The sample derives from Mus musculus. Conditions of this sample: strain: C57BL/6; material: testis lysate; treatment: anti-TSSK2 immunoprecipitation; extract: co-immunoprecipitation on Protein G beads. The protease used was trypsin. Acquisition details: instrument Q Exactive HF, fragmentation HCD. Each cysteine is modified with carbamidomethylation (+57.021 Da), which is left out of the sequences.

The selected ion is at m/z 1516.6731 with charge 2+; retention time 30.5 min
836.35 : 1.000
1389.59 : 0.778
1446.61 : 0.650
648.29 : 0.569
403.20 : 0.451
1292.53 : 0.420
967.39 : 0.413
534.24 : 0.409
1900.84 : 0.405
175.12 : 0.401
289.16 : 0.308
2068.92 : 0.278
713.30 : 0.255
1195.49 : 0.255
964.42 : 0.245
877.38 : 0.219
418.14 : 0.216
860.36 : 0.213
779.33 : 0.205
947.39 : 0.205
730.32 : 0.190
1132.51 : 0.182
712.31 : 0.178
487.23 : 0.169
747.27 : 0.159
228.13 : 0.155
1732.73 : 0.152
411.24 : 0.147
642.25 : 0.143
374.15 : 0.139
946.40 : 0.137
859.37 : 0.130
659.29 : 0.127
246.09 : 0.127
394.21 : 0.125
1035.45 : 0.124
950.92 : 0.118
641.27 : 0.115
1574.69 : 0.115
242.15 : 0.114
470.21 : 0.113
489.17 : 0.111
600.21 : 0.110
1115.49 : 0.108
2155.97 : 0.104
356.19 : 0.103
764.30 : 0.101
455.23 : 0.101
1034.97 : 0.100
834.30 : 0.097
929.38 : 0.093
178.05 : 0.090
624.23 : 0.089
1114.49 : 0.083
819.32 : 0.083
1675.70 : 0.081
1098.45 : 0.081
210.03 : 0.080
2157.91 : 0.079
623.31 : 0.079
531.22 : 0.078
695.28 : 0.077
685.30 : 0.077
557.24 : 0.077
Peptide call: GAINMGDAFSPAPAGTQGPPPMMGMNMNNR - 99%
Molecular formula: C125H198N38O40S5
Calculated monoisotopic mass: 3031.3231 Da
Cleavages seen: 21 of 29
Protein's organism: Mus musculus
Neutral mass: 3031.332 Da
Stretches of unproven order: G1-I3, G6-D7, P11-A12, P13-A14, G15-Q17, P21-M22
Ion assignments:
836.35 : 1.000 "y7"
1389.59 : 0.778 "y12"
1446.61 : 0.650 "y13"
648.29 : 0.569 "y5"
403.20 : 0.451 "y3"
1292.53 : 0.420 "y11"
967.39 : 0.413 "y8"
534.24 : 0.409 "y4"
1900.84 : 0.405 "y18"
175.12 : 0.401 "y1"
289.16 : 0.308 "y2"
2068.92 : 0.278 "y20"
713.30 : 0.255 "b8-NH3"
1195.49 : 0.255 "y10"
964.42 : 0.245 "b10"
877.38 : 0.219 "b9"
418.14 : 0.216 "internal NMGD"
860.36 : 0.213 "b9-NH3"
779.33 : 0.205 "y6"
947.39 : 0.205 "b10-NH3"
730.32 : 0.190 "b8"
1132.51 : 0.182 "b12"
712.31 : 0.178 "b8-H2O"
487.23 : 0.169 "b5"
747.27 : 0.159 "?"
228.13 : 0.155 "internal IN"
1732.73 : 0.152 "y16"
411.24 : 0.147 "?"
642.25 : 0.143 "b7-NH3"
374.15 : 0.139 "?"
946.40 : 0.137 "b10-H2O"
859.37 : 0.130 "b9-H2O"
659.29 : 0.127 "b7"
246.09 : 0.127 "internal NM"
394.21 : 0.125 "internal PAPAG"
1035.45 : 0.124 "?"
950.92 : 0.118 "y18 2+"
641.27 : 0.115 "b7-H2O"
1574.69 : 0.115 "?"
242.15 : 0.114 "b3"
470.21 : 0.113 "b5-NH3"
489.17 : 0.111 "?"
600.21 : 0.110 "?"
1115.49 : 0.108 "b12-NH3"
2155.97 : 0.104 "y21"
356.19 : 0.103 "b4"
764.30 : 0.101 "?"
455.23 : 0.101 "internal PAGTQ"
1034.97 : 0.100 "y20 2+"
834.30 : 0.097 "?"
929.38 : 0.093 "?"
178.05 : 0.090 "?"
624.23 : 0.089 "?"
1114.49 : 0.083 "b12-H2O"
819.32 : 0.083 "y7-NH3"
1675.70 : 0.081 "?"
1098.45 : 0.081 "?"
210.03 : 0.080 "?"
2157.91 : 0.079 "?"
623.31 : 0.079 "?"
531.22 : 0.078 "?"
695.28 : 0.077 "?"
685.30 : 0.077 "?"
557.24 : 0.077 "?"